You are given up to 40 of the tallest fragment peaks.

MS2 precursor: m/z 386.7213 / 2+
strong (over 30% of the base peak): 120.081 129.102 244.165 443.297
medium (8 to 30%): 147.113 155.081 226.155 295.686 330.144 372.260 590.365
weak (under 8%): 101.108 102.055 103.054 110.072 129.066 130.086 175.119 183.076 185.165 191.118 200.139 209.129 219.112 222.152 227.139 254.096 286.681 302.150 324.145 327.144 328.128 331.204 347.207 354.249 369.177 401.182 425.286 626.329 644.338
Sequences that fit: {"[Gln->pyro-Glu]-QAFAKPK": 0.99}
Modifications: cyclisation to pyroglutamate on the N-terminus
Monoisotopic mass: 771.4279 Da
Mass error: +0.2 ppm
Intensity explained: 95%
Bond coverage: 6 of 6
Source protein: Twinfilin-2 (TWF2, Q6IBS0)
Location: 321-327
Neutral mass: 771.428 Da
Fragment ions: 101.108 [immonium K], 120.081 [immonium F], 129.102 [y1-H2O], 130.086 [y1-NH3], 147.113 [y1], 155.081 [a2], 183.076 [b2], 191.118 [int AF-CO], 200.139 [int AK], 219.112 [int AF], 222.152 [y4++], 226.155 [y2-H2O], 227.139 [y2-NH3], 244.165 [y2], 295.686 [y5++], 302.150 [a3], 330.144 [b3], 331.204 [y6++], 347.207 [int FAK], 354.249 [y3-H2O], 372.260 [y3], 401.182 [b4], 425.286 [y4-H2O], 443.297 [y4], 590.365 [y5], 626.329 [b6]

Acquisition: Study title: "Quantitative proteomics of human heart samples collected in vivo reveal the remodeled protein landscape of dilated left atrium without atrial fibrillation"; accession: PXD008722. The analysed material came from Homo sapiens. Peptides were generated by digestion with trypsin. Acquisition details: instrument Q Exactive, fragmentation HCD.